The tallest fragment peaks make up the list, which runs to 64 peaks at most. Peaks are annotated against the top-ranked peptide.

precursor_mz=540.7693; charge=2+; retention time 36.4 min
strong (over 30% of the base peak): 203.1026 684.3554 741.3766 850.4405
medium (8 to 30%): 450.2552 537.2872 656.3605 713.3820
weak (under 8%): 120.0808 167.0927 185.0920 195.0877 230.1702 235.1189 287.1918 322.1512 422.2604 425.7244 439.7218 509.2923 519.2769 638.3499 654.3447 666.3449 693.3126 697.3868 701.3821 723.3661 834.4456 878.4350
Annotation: 203.1026 (y2) | 287.1918 (b1) | 450.2552 (b2) | 537.2872 (b3) | 684.3554 (b4) | 741.3766 (b5) | 878.4350 (b6) | 439.7218 (b6++) | 185.0920 (y2-H2O) | 322.1512 (y3-H2O) | 519.2769 (b3-H2O) | 666.3449 (b4-H2O) | 723.3661 (b5-H2O) | 422.2604 (a2) | 509.2923 (a3) | 656.3605 (a4) | 713.3820 (a5) | 850.4405 (a6) | 167.0927 (int GH-CO) | 195.0877 (int GH) | 235.1189 (int HP) | 120.0808 (immonium F) | 230.1702 (intact tag)
Sequence: (tmt)-GYSFGHPS
Match confidence: very strong
Modified residues: a TMT 6/10/11-plex tag on the N-terminus | Error: +0.1 ppm | Explained intensity: 94% | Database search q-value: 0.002 | Residues whose order the peaks leave open: P7-S8

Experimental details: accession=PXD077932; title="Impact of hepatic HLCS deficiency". Source species: Mus musculus. Conditions of this sample: run type: fraction series; material: liver; genotype: Hlcs floxed; time: 24 h fasted; tmt mix: eGFP-injected control and iCre-injected Hlcs liver knockout; fraction: 14. Protease: trypsin. Tandem mass spectra were obtained on Orbitrap Fusion Lumos by means of HCD fragmentation.